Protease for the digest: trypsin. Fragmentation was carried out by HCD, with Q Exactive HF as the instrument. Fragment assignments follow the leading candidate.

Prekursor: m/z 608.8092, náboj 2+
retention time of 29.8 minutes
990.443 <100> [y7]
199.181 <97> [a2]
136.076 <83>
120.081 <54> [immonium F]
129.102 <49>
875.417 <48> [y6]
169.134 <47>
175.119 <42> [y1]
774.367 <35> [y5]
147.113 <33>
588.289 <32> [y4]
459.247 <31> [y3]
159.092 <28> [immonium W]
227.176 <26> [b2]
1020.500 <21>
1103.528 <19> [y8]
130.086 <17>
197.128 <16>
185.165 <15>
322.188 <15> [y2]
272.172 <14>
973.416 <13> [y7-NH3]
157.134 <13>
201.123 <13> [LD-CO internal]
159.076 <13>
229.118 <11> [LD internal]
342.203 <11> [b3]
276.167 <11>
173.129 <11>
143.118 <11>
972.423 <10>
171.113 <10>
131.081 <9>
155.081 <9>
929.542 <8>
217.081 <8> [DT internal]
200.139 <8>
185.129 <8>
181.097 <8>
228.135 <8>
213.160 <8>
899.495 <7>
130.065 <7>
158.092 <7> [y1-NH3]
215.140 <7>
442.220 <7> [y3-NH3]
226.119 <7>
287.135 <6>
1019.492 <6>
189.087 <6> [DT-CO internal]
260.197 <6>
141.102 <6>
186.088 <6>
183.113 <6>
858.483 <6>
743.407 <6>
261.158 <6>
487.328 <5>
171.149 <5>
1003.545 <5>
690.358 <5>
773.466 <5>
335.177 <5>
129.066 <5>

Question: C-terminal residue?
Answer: R = arginine.

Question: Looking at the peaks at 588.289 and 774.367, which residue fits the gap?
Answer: It works out to 186.078, which fits tryptophan (W) (residue mass 186.079).

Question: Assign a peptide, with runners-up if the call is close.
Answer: LLDTWEHFR, 99%

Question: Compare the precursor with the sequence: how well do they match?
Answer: That is an error of +0.2 ppm, since the calculated m/z is 608.8091.

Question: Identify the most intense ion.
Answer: m/z 990.443 is identified as y7, representing the last 7 residues (DTWEHFR), charge 1+.

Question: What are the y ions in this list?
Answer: y1, y2, y3, y4, y5, y6, y7 and y8.